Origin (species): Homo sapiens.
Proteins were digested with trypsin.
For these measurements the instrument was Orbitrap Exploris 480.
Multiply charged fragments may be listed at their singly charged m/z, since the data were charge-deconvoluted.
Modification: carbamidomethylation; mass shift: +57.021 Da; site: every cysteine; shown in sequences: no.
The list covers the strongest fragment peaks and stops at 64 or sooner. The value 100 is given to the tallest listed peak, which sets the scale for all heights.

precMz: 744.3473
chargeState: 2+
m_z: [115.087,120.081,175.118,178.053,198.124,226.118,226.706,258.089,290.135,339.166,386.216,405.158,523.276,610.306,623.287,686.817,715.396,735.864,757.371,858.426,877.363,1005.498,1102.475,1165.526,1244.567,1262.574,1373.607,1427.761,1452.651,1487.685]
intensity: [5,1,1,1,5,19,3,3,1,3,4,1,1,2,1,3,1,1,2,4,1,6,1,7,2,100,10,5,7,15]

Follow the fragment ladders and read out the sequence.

The precursor at m/z 744.3473 with charge 2+ has a neutral mass of 1486.680 Da.

y ions read from the C-terminal end; the starting point is water plus a proton (19.018):
y1 175.118: +156.100 = R
y3 386.216: +211.098 = tentatively N + P, order unknown
y4 523.276: +137.060 = H
y5 610.306: +87.030 = S
y6 757.371: +147.065 = F
y7 858.426: +101.055 = T
y8 1005.498: +147.072 = F
y9 1165.526: +160.028 = C(+57.02)
y10 1262.574: +97.048 = P
Final y -> MH+: 225.11 = tentatively P + Q, order unknown

b ions read from the N-terminal end; the starting point is a proton (1.007):
b2 226.118: +225.111 = tentatively P + Q, order unknown
b 1102.475: +876.357 = a gap that this step does not resolve
Mass difference, last b ion to MH+ minus H2O: 367.20 = a gap that this step does not resolve

From these steps alone: [225.111]PCFTFSH[211.098]R.

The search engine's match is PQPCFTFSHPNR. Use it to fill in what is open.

The gap of 225.111 is PQ, calculated 225.111.
The gap of 211.098 is PN, calculated 211.096.
The whole peptide comes to 1486.678 Da, against 1486.680 measured.

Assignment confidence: 99%
Peak annotations:
imm F: 120.081
y1: 175.118
a2: 198.124
b2: 226.118
int. PC: 258.089
y3: 386.216
int. PCF: 405.158
y4: 523.276
y5: 610.306
y10-NH3(2+): 623.287
y11-H2O(2+): 686.817
y6: 757.371
y7: 858.426
y8: 1005.498
b9: 1102.475
y9: 1165.526
y10-H2O: 1244.567
y10: 1262.574
y11-NH3: 1373.607
p: 1487.685